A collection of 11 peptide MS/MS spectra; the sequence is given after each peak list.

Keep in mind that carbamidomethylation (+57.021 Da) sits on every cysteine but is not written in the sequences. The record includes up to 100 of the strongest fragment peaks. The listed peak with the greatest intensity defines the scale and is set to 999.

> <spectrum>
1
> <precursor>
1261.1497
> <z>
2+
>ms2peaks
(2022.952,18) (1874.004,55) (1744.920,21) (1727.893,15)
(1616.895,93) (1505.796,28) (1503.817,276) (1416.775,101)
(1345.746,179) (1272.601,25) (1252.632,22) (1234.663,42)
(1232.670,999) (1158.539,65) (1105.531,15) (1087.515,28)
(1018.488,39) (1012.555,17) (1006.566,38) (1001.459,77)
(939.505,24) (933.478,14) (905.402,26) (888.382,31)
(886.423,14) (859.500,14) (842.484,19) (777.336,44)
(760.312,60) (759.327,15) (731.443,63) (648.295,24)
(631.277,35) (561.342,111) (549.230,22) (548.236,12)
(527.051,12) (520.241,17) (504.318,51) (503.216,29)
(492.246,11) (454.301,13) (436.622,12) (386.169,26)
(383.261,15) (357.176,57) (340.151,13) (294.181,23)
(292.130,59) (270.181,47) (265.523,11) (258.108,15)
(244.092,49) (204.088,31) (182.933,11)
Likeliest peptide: QDIYQEQLSAIPEFQGLGPLFK
How sure: almost certain
Error: -2.1 ppm
Share of listed intensity explained: 89%
Cleavages seen: 16 of 21
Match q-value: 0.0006
Precursor neutral mass: 2520.285 Da
Peak annotations:
- y2, 294.18
- y4, 504.32
- y5, 561.34
- y7, 731.44
- y8, 859.50
- y9, 1006.57
- y11, 1232.67
- y12, 1345.75
- y13, 1416.78
- y14, 1503.82
- y15, 1616.90
- y17, 1874.00
- b2, 244.09
- b3, 357.18
- b4, 520.24
- b5, 648.30
- b6, 777.34
- b7, 905.40
- b8, 1018.49
- b9, 1105.53
- y8-NH3, 842.48
- b3-NH3, 340.15
- b4-NH3, 503.22
- b5-NH3, 631.28
- b6-H2O, 759.33
- b6-NH3, 760.31
- b7-NH3, 888.38
- b8-NH3, 1001.46
- b9-H2O, 1087.52
- b10-H2O, 1158.54
- b11-NH3, 1272.60
- a4, 492.25
- parent-NH3²⁺, 1252.63
- QE internal, 258.11
- YQ internal, 292.13
- QEQ internal, 386.17
- YQEQ internal, 549.23

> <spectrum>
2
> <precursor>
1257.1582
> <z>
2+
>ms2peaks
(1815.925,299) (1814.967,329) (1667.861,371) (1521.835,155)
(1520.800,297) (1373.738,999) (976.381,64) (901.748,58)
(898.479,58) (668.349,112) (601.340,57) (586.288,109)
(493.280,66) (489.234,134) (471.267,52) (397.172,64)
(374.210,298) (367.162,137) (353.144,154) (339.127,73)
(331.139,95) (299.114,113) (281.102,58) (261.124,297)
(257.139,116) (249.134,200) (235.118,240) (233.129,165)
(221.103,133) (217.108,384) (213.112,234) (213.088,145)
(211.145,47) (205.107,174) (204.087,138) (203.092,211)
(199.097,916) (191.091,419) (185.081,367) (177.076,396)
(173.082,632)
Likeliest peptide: DPLPYIFFFPLCLGETLEITK
How sure: highly likely
Error: +2.2 ppm
Share of listed intensity explained: 28%
Cleavages seen: 6 of 20
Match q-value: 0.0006
Precursor neutral mass: 2512.302 Da
Peak annotations:
- y12, 1373.74
- y13, 1520.80
- y14, 1667.86
- y15, 1814.97
- b2, 213.09
- b5, 586.29
- LPY internal, 374.21
- PYIFF internal, 668.35

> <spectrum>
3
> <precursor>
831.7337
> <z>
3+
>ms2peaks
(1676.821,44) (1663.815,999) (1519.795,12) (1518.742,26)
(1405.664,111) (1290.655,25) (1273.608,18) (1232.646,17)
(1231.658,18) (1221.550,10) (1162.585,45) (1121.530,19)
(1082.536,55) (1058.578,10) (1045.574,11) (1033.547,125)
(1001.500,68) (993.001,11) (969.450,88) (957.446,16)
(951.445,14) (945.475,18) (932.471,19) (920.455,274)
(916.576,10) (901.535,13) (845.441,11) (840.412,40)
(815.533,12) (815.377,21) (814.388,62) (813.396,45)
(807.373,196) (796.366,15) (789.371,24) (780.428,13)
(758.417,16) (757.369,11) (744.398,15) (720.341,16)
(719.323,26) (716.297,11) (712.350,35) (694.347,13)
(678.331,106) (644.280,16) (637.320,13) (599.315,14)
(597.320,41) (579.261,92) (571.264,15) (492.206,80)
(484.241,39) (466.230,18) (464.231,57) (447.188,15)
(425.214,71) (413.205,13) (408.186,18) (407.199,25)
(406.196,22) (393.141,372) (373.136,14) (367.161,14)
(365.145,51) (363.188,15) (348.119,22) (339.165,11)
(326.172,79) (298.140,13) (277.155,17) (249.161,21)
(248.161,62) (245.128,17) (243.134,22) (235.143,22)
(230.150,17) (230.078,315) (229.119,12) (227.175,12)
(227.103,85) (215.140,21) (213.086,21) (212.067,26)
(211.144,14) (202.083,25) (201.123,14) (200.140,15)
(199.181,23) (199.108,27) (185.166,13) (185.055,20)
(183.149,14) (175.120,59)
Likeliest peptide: DNYVPEVSALDQEIIEVDTDTK
How sure: almost certain
Error: -0.5 ppm
Share of listed intensity explained: 54%
Cleavages seen: 16 of 21
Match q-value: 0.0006
Precursor neutral mass: 2492.179 Da
Peak annotations:
- y2, 248.16
- y3, 363.19
- y4, 464.23
- y5, 579.26
- y6, 678.33
- y7, 807.37
- y8, 920.46
- y9, 1033.55
- y10, 1162.59
- y11, 1290.66
- y12, 1405.66
- y13, 1518.74
- y15, 1676.82
- y18²⁺, 1001.50
- b2, 230.08
- b3, 393.14
- b4, 492.21
- y2-H2O, 230.15
- y7-H2O, 789.37
- y11-NH3, 1273.61
- y11-NH3²⁺, 637.32
- y18-NH3²⁺, 993.00
- b2-H2O, 212.07
- b9-H2O, 957.45
- a2, 202.08
- a3, 365.15
- PE-CO internal, 199.11
- II-CO internal, 199.18
- EV-CO internal, 201.12
- EI-CO internal, 215.14
- PE internal, 227.10
- II internal, 227.18
- EV internal, 229.12
- EI internal, 243.13
- VPE internal, 326.17
- DQE internal, 373.14
- PEVS internal, 413.21
- PEVSA internal, 484.24

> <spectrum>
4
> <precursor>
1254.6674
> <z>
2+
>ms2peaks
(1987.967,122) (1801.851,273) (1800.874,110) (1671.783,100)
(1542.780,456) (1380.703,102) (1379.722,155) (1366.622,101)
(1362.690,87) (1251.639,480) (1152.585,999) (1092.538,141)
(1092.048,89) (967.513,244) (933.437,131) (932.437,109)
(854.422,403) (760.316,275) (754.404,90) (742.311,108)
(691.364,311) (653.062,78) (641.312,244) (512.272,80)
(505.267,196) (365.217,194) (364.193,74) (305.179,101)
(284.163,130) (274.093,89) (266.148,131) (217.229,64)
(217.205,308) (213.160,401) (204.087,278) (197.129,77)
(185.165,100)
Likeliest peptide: IVLPVSVEEYQVGQLYSVAEASK
How sure: almost certain
Error: +1.7 ppm
Share of listed intensity explained: 63%
Cleavages seen: 12 of 22
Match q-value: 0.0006
Precursor neutral mass: 2507.320 Da
Peak annotations:
- y3, 305.18
- y5, 505.27
- y7, 691.36
- y8, 854.42
- y9, 967.51
- y11, 1152.59
- y12, 1251.64
- y13, 1379.72
- y14, 1542.78
- y16, 1800.87
- y20²⁺, 1092.05
- b2, 213.16
- y13-NH3, 1362.69
- a2, 185.17
- PV internal, 197.13
- PVS internal, 284.16
- PVSVE internal, 512.27
- PVSVEE internal, 641.31

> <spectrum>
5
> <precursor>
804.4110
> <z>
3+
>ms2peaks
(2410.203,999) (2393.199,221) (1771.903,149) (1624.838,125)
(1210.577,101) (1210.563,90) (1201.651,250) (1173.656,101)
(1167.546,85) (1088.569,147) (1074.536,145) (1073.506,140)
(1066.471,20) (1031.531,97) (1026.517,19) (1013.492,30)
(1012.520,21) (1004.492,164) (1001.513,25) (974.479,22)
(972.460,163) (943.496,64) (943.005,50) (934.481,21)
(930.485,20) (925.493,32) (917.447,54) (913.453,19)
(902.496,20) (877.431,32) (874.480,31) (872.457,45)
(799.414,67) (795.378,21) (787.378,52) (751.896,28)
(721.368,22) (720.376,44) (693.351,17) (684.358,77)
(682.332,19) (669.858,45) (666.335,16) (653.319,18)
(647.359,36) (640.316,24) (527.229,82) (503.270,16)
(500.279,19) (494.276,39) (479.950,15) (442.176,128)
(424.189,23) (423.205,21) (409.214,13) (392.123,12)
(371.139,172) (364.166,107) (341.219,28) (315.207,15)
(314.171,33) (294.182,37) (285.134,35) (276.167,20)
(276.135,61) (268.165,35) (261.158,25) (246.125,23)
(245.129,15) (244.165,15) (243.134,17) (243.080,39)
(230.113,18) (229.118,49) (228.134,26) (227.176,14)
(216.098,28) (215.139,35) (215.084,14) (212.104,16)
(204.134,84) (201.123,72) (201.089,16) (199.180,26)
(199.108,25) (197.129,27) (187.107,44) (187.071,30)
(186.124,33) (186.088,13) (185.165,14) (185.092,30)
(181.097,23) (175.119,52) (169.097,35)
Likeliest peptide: RTELFIAAEGIHTGQFIYCGK
How sure: almost certain
Error: +0.3 ppm
Share of listed intensity explained: 36%
Cleavages seen: 12 of 20
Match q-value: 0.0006
Precursor neutral mass: 2410.211 Da
Peak annotations:
- y2, 204.13
- y3, 364.17
- y4, 527.23
- y5, 640.32
- y6, 787.38
- y8, 972.46
- y9, 1073.51
- y10, 1210.56
- b4, 500.28
- b5, 647.36
- b8, 902.50
- b10, 1088.57
- b11, 1201.65
- b12²⁺, 669.86
- b13²⁺, 720.38
- b15, 1624.84
- b16, 1771.90
- b17²⁺, 943.01
- y2-H2O, 186.12
- y2-NH3, 187.11
- y11-H2O²⁺, 653.32
- y12-NH3²⁺, 682.33
- y18-NH3²⁺, 1004.49
- b17-NH3²⁺, 934.48
- a11, 1173.66
- HTGQ internal, 424.19

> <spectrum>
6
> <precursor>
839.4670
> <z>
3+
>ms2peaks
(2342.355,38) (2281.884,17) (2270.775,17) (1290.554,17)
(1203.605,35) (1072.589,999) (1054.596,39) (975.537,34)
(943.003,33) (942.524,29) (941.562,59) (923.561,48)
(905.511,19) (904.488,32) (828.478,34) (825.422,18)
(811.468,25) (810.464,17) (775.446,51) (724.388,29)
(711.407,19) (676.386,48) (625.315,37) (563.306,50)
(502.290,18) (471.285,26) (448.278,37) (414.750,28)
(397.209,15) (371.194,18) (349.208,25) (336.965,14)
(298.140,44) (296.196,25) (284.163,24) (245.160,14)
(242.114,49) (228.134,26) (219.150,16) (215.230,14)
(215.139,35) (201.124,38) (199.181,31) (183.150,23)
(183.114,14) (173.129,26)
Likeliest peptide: LSTSIQVVLLSATMPAEVLDVTTK
How sure: almost certain
Error: -1.1 ppm
Share of listed intensity explained: 77%
Cleavages seen: 12 of 23
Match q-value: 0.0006
Precursor neutral mass: 2515.379 Da
Peak annotations:
- y3, 349.21
- y4, 448.28
- y5, 563.31
- y6, 676.39
- y7, 775.45
- y8, 904.49
- y9, 975.54
- y10, 1072.59
- b2, 201.12
- b5, 502.29
- b8, 828.48
- b9, 941.56
- y10-H2O, 1054.60
- b2-H2O, 183.11
- b3-H2O, 284.16
- b4-H2O, 371.19
- b7-H2O, 711.41
- b8-H2O, 810.46
- b8-NH3, 811.47
- b9-H2O, 923.56
- a2, 173.13
- QV internal, 228.13
- PAE internal, 298.14
- PAEV internal, 397.21
- PAEVLD internal, 625.32

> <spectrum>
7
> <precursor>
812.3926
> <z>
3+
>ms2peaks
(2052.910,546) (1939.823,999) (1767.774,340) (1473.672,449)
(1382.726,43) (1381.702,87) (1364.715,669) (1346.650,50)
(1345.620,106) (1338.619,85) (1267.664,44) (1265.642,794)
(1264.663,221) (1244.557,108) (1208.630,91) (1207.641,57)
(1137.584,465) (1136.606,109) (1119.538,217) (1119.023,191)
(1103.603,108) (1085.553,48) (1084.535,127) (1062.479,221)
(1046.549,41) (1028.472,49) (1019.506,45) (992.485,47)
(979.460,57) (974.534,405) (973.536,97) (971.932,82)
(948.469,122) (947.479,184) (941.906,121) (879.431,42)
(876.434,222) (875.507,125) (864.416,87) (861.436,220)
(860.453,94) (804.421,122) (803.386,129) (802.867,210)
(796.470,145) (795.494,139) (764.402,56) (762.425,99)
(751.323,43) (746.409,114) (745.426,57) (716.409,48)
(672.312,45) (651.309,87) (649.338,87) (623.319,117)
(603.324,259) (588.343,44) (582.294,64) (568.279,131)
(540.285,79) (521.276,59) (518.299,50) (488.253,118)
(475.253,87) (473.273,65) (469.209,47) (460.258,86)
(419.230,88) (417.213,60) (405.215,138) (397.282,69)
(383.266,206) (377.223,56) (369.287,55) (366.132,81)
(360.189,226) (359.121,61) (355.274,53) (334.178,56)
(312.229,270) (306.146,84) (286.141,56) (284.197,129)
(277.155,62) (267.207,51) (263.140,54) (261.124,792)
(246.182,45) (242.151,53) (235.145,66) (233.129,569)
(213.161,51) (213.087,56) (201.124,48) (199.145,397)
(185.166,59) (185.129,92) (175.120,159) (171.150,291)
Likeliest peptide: VVLALGDYMGATCHACIGGTNVR
How sure: almost certain
Error: +0.2 ppm
Share of listed intensity explained: 38%
Cleavages seen: 16 of 22
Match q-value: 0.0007
Precursor neutral mass: 2434.156 Da
Peak annotations:
- y1, 175.12
- y6, 603.32
- y7, 716.41
- y8, 876.43
- y9, 947.48
- y10, 1084.54
- y11, 1244.56
- y12, 1345.62
- y14, 1473.67
- y15²⁺, 802.87
- y16, 1767.77
- y17²⁺, 941.91
- y18, 1939.82
- y19, 2052.91
- y20²⁺, 1062.48
- y21²⁺, 1119.02
- b2, 199.15
- b3, 312.23
- b4, 383.27
- a2, 171.15
- a4, 355.27
- ALG internal, 242.15
- VLA internal, 284.20
- LGD internal, 286.14
- VLAL internal, 397.28

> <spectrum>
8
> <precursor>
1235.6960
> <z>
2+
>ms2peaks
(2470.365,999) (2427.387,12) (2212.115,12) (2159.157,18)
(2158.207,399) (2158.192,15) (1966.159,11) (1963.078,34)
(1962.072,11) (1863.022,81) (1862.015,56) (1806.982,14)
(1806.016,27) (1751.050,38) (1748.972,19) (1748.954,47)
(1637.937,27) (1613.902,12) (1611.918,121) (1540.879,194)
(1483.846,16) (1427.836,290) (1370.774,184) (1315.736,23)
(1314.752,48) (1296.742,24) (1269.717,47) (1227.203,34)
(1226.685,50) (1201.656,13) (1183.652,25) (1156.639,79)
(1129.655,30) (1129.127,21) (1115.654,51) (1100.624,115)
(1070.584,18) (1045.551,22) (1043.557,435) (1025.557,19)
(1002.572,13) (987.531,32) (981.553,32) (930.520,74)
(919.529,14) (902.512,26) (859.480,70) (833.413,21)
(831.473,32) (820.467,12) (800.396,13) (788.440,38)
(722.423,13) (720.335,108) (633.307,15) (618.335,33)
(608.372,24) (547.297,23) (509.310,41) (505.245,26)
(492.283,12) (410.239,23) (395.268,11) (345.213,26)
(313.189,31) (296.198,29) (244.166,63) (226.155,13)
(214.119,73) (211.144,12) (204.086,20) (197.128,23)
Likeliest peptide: VNVPVVGGHAGITIIPLISQCTPK
How sure: almost certain
Error: -0.1 ppm
Share of listed intensity explained: 66%
Cleavages seen: 20 of 23
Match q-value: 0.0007
Precursor neutral mass: 2469.377 Da
Peak annotations:
- y2, 244.17
- y3, 345.21
- y4, 505.25
- y5, 633.31
- y6, 720.34
- y7, 833.41
- y9, 1043.56
- y10, 1156.64
- y11, 1269.72
- y12, 1370.77
- y13, 1483.85
- y14, 1540.88
- y15, 1611.92
- y16, 1748.97
- y17, 1806.02
- y18, 1863.02
- y19, 1962.07
- y19²⁺, 981.55
- y21, 2158.21
- y22²⁺, 1129.13
- b2, 214.12
- b3, 313.19
- b4, 410.24
- b5, 509.31
- b6, 608.37
- b8, 722.42
- b9, 859.48
- b10, 930.52
- b11, 987.53
- b12, 1100.62
- b13, 1201.66
- b14, 1314.75
- b15, 1427.84
- b18, 1751.05
- b20, 1966.16
- y2-H2O, 226.16
- y9-H2O, 1025.56
- b5-NH3, 492.28
- b13-H2O, 1183.65
- b14-H2O, 1296.74
- parent-H2O²⁺, 1226.69
- parent-NH3²⁺, 1227.20
- VP internal, 197.13
- IP internal, 211.14
- VPV internal, 296.20
- VPVV internal, 395.27
- PVVGGH internal, 547.30

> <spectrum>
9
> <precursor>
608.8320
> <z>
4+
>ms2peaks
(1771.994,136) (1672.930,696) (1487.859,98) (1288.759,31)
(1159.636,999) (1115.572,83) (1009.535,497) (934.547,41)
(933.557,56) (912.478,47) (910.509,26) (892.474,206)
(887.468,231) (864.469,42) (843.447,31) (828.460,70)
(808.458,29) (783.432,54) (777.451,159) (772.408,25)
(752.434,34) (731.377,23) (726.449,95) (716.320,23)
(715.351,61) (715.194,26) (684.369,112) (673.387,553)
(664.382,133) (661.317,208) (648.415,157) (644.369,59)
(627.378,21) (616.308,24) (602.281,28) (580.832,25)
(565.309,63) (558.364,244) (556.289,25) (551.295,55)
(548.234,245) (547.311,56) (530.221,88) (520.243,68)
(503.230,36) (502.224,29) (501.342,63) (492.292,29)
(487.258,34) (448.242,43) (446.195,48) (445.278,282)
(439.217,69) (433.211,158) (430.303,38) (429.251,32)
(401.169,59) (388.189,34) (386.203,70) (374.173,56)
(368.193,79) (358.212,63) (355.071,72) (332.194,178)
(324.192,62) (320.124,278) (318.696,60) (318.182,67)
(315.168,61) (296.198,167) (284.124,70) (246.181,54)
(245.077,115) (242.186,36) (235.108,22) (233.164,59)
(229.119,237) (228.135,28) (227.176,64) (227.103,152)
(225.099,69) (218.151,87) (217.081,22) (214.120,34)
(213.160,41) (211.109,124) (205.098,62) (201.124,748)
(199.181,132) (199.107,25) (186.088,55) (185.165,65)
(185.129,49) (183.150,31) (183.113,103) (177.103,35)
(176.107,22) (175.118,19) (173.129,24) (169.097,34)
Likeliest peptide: DLDGFLVGGASLKPEFIDIINAK
How sure: almost certain
Error: -0.4 ppm
Share of listed intensity explained: 62%
Cleavages seen: 15 of 22
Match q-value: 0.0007
Precursor neutral mass: 2431.299 Da
Peak annotations:
- y2, 218.15
- y3, 332.19
- y4, 445.28
- y5, 558.36
- y6, 673.39
- y8, 933.56
- y10, 1159.64
- y11²⁺, 644.37
- y13, 1487.86
- y15²⁺, 808.46
- y16, 1672.93
- y17, 1771.99
- b2, 229.12
- b4, 401.17
- b5, 548.23
- b6, 661.32
- y3-NH3, 315.17
- y16-NH3²⁺, 828.46
- y18-NH3²⁺, 934.55
- b2-H2O, 211.11
- b5-H2O, 530.22
- a2, 201.12
- a5, 520.24
- GF-CO internal, 177.10
- LV-CO internal, 185.17
- NA internal, 186.09
- PE-CO internal, 199.11
- II-CO internal, 199.18
- GF internal, 205.10
- LV internal, 213.16
- VGG internal, 214.12
- PE internal, 227.10
- II internal, 227.18
- IN internal, 228.14
- LK internal, 242.19
- GFL internal, 318.18
- DGF internal, 320.12
- PEF internal, 374.17
- LDGF internal, 433.21
- PEFI internal, 487.26
- PEFID internal, 602.28

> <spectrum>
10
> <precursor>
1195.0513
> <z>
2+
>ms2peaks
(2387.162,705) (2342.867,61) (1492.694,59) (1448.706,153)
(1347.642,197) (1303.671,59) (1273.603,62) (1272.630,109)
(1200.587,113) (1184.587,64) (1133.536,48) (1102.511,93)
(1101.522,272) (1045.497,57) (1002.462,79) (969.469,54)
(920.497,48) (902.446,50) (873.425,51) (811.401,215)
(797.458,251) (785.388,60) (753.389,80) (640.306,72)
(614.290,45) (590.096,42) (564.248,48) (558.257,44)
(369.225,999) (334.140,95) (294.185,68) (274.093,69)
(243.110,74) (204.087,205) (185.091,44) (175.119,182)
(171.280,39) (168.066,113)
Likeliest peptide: FADYESDLTFVGCVGMLDPPR
How sure: highly likely
Error: +4.8 ppm
Share of listed intensity explained: 41%
Cleavages seen: 7 of 20
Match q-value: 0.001
Precursor neutral mass: 2388.088 Da
Peak annotations:
- y1, 175.12
- y3, 369.23
- y10, 1101.52
- y11, 1200.59
- y12, 1347.64
- y13, 1448.71
- b3, 334.14
- y16-H2O²⁺, 873.43

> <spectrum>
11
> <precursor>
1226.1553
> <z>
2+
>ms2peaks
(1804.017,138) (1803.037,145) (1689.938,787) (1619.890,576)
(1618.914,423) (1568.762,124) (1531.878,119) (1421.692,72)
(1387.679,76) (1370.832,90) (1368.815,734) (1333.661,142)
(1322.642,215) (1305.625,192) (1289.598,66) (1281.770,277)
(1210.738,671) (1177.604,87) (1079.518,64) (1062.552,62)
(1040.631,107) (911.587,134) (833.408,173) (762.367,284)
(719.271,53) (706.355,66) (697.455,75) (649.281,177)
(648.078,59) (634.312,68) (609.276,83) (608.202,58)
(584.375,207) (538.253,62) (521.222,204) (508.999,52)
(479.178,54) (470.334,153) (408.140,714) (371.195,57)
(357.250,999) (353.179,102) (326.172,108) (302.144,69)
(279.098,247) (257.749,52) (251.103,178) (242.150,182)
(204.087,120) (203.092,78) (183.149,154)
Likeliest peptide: DYELQLASYSAGLETLLNIPIK
How sure: almost certain
Error: +0.6 ppm
Share of listed intensity explained: 70%
Cleavages seen: 16 of 21
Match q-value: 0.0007
Precursor neutral mass: 2450.296 Da
Peak annotations:
- y3, 357.25
- y4, 470.33
- y5, 584.38
- y6, 697.46
- y8, 911.59
- y9, 1040.63
- y11, 1210.74
- y12, 1281.77
- y13, 1368.82
- y14, 1531.88
- y15, 1618.91
- y16, 1689.94
- y17, 1803.04
- b2, 279.10
- b3, 408.14
- b4, 521.22
- b5, 649.28
- b6, 762.37
- b7, 833.41
- a2, 251.10
- LQ internal, 242.15
- ELQ-H2O internal, 353.18
- ELQ internal, 371.20

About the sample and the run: This sample is of Danio rerio origin. The study asks how Notch signaling affects bone regeneration after mandibular injury in zebrafish, using pharmacological Notch inhibition and conditional transgenic Notch stimulation. Proteomics of the regenerating mandible tissue was used to examine how Notch shapes the metabolic landscape of the callus. The peptides result from digestion with trypsin. MS/MS acquired on Q Exactive HF. Fragments with a clear isotope pattern were recalculated as singly charged ions.